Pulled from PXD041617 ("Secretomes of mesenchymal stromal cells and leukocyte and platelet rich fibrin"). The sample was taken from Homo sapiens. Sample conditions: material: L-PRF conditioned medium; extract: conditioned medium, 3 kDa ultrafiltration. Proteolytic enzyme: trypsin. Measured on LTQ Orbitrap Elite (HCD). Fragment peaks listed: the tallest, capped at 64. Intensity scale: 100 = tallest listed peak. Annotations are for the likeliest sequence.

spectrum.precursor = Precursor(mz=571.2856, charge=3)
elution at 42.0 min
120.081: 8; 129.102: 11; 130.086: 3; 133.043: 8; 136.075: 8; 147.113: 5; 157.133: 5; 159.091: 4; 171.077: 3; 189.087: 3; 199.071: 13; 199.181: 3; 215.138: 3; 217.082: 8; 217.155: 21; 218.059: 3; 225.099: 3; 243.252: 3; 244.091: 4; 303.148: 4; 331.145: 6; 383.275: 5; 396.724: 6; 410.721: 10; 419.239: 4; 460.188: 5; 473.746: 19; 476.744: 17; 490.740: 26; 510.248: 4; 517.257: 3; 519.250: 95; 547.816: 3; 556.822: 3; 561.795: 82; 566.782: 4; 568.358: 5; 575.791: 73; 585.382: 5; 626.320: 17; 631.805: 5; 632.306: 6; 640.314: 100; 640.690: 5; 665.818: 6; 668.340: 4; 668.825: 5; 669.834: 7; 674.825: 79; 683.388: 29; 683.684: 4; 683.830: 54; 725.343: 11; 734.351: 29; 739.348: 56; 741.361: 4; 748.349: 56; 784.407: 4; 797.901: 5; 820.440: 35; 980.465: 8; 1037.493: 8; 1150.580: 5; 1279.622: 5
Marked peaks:
  217.155 y2 +VV
  383.275 b3 +ILR
  568.358 b5 +GQ
  683.388 b6 +D
  820.440 b7 +H
  410.721 b7^2+
  980.465 b8 +C(cam)
  490.740 b8^2+
  1037.493 b9 +G
  519.250 b9^2+
  1150.580 b10 +I
  575.791 b10^2+
  1279.622 b11 +E
  640.314 b11^2+
  683.830 b12^2+ +S
  748.349 b13^2+ +E
  510.248 b9-H2O^2+
  566.782 b10-H2O^2+
  631.805 b11-NH3^2+
  674.825 b12-H2O^2+
  739.348 b13-H2O^2+
  199.181 a2
  189.087 internal ES-CO
  199.071 internal ES-H2O
  217.082 internal ES
  218.059 internal C(cam)G
  244.091 internal QD
  331.145 internal C(cam)GI
  460.188 internal C(cam)GIE
  133.043 Imm-C(cam)
  632.306 b11-NH3^2+ iso1
Proposed peptide: ILRGQDHC(cam)GIESEVV, probability 99%
Modifications: carbamidomethylation on C8
Theoretical neutral mass: 1710.8359 Da
Precursor error: -0.6 ppm
Intensity explained: 71%
Cleavages seen: 10 of 14
Protein: Cathepsin B (CTSB, P07858)
Protein positions: 312-326
Protein's organism: Homo sapiens
Precursor neutral mass: 1710.835 Da
Residues whose order the peaks leave open: I1-R3, G4-Q5